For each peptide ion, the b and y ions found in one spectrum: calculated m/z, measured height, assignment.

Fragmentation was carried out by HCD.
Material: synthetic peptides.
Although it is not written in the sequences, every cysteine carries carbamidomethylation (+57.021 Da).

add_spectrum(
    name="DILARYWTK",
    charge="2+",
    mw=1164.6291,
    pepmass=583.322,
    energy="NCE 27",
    x=[147.113,229.118,248.160,342.202,412.724,413.239,434.240,459.745,469.266,510.269,525.808,569.341,597.303,732.404,753.404,824.441,918.483,937.525,1019.531],
    intensity=[63,75,61,18,8,4,11,3,87,6,98,18,12,19,16,73,69,100,66],
    label=["y1","b2","y2","b3","y6^2","b4","y3","b7^2","y7^2","b8^2","y8^2","b5","y4","b6","y5","y6","b7","y7","b8"]
)

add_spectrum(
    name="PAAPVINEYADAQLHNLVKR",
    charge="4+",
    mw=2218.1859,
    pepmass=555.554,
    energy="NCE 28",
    x=[169.097,175.119,240.134,303.214,337.187,360.221,383.738,398.563,402.282,422.242,436.255,440.280,476.597,504.309,515.366,539.828,549.340,557.625,595.320,597.341,628.343,629.409,632.860,660.694,663.382,684.373,714.391,766.468,778.913,792.425,835.934,879.552,892.476,955.488,1007.611,1078.648,1193.675],
    intensity=[4,4,16,2,6,1,1,1,1,3,68,3,6,3,1,20,31,4,1,43,1,3,100,2,10,1,58,5,20,12,21,2,1,1,1,1,1],
    label=["b2","y1","b3","y2","b4","y9^3","y6^2","y10^3","y3","y11^3","b5","y7^2","y12^3","y8^2","y4","y9^2","b6","y14^3","y15^3","y10^2","y16^3","y5","y11^2","y17^3","b7","y18^3","y12^2","y6","y13^2","b8","y14^2","y7","y15^2","b9","y8","y9","y10"]
)

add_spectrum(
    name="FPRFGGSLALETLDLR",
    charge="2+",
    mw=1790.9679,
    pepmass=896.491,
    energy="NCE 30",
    x=[175.119,245.128,288.203,401.230,403.230,467.251,516.314,523.793,588.314,605.319,617.362,638.838,662.341,746.404,749.373,752.893,774.431,809.435,822.957,859.488,862.457,930.525,933.494,1043.609,1046.578,1130.642,1175.621,1187.663,1244.684,1276.668,1389.753,1391.753,1504.779,1617.864],
    intensity=[7,1,100,4,1,1,1,1,1,1,5,1,1,1,1,2,9,1,1,1,1,1,2,1,1,1,4,1,2,1,1,3,36,1],
    label=["y1","b2","y2","b3","y3","b9^2","y4","b10^2","b11^2","b5","y5","b12^2","b6","y6","b7","b14^2","y14^2","b15^2","y15^2","y7","b8","y8","b9","y9","b10","y10","b11","y11","y12","b12","b13","y13","b14","b15"]
)

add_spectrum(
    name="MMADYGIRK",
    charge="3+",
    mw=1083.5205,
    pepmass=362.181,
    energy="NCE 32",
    x=[147.113,208.653,237.163,263.088,303.214,318.695,334.125,376.208,411.727,416.298,449.152,473.319,477.247,636.383,751.410,822.447],
    intensity=[7,1,5,7,14,34,2,11,8,15,1,100,2,89,51,34],
    label=["y1","y3^2","y4^2","b2","y2","y5^2","b3","y6^2","y7^2","y3","b4","y4","y8^2","y5","y6","y7"]
)

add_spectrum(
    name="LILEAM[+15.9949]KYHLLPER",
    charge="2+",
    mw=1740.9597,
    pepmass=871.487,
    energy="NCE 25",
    x=[175.119,227.175,401.214,514.298,627.382,701.861,758.403,764.441,927.505,1115.592,1202.635,1228.676,1273.672,1341.760,1515.799],
    intensity=[64,20,100,55,22,26,69,46,35,21,30,33,20,79,19],
    label=["y1","b2","y3","y4","y5","y11^2","y12^2","y6","y7","b9","y9","b10","y10","b11","y12"]
)

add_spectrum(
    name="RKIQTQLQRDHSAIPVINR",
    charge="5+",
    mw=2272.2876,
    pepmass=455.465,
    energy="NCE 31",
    x=[175.119,176.120,201.627,285.203,289.162,299.687,314.200,356.229,378.230,384.904,398.287,402.246,423.246,434.772,468.932,469.260,497.943,498.801,501.314,506.955,521.622,526.346,559.317,576.852,598.367,627.394,634.365,702.895,703.387,711.451,746.411,755.452,759.929,781.929,838.471],
    intensity=[17,1,1,1,15,63,1,1,3,1,1,90,16,2,68,47,96,1,47,6,66,2,7,1,100,1,18,11,9,1,3,1,1,20,2],
    label=["y1","b4^3","y3^2","b2","y2","y5^2","b5^2","y6^2","b6^2","b9^3","b3","y3","b10^3","b7^2","b11^3","y12^3","b12^3","b8^2","y4","y13^3","b13^3","b4","b14^3","b9^2","y5","b5","b10^2","b11^2","y12^2","y6","b12^2","b6","y13^2","b13^2","b14^2"]
)

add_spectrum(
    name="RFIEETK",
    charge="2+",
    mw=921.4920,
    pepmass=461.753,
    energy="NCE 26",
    x=[147.113,248.160,377.203,417.261,546.303,675.346,776.394],
    intensity=[43,65,9,7,26,100,30],
    label=["y1","y2","y3","b3","b4","b5","b6"]
)

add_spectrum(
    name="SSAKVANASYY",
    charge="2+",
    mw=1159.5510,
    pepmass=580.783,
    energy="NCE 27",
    x=[175.071,182.081,329.680,345.145,365.198,374.203,408.714,432.177,473.272,490.246,544.309,658.352,729.389,816.421,915.457,979.484,986.494],
    intensity=[9,100,3,67,10,4,8,4,10,2,15,13,26,74,2,27,6],
    label=["b2","y1","b7^2","y2","b8^2","b4","b9^2","y3","b5","b10^2","b6","b7","b8","b9","y8","b10","y9"]
)